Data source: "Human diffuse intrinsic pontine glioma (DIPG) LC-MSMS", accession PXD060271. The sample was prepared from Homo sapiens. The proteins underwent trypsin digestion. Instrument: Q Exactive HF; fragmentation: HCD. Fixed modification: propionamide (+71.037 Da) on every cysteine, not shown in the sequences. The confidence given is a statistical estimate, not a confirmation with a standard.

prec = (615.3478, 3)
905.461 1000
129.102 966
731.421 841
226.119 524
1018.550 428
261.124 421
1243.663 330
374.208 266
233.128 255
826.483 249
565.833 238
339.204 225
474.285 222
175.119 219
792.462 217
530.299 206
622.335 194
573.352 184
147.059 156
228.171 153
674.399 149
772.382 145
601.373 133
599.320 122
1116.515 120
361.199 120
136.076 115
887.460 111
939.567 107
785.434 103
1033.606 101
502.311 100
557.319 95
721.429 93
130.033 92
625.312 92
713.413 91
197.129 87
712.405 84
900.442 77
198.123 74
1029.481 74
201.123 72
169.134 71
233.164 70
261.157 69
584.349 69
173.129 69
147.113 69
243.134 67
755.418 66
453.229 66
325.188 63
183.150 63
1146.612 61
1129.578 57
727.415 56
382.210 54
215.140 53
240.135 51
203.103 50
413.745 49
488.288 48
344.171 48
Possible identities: {"VKPYLPQICGTVLWR": "99%"}
Chemical formula: C87H138N22O20S
Monoisotopic mass: 1843.0178 Da
Precursor error: +2.0 ppm
Explained intensity: 65%
Protein match: Splicing factor 3B subunit 1 (SF3B1, O75533)
Residues: 925-939
Annotation:
136.076: Imm-Y
173.129: internal-TV-CO
175.119: y1
198.123: internal-PQ-CO
201.123: internal-TV
226.119: internal-PQ
228.171: b2
233.128: internal-PY-CO
261.124: internal-PY
339.204: internal-LPQ
344.171: y2-NH3
361.199: y2
374.208: internal-PYL
413.745: b7(2+)
474.285: y3
488.288: b4
573.352: y4
584.349: b5-NH3
599.320: internal-PYLPQ
601.373: b5
622.335: y10(2+)
674.399: y5
712.405: internal-PYLPQI
713.413: y6-H2O
731.421: y6
826.483: b7
887.460: y7-H2O
905.461: y7
939.567: b8
1018.550: y8
1129.578: y9-NH3
1146.612: y9
1243.663: y10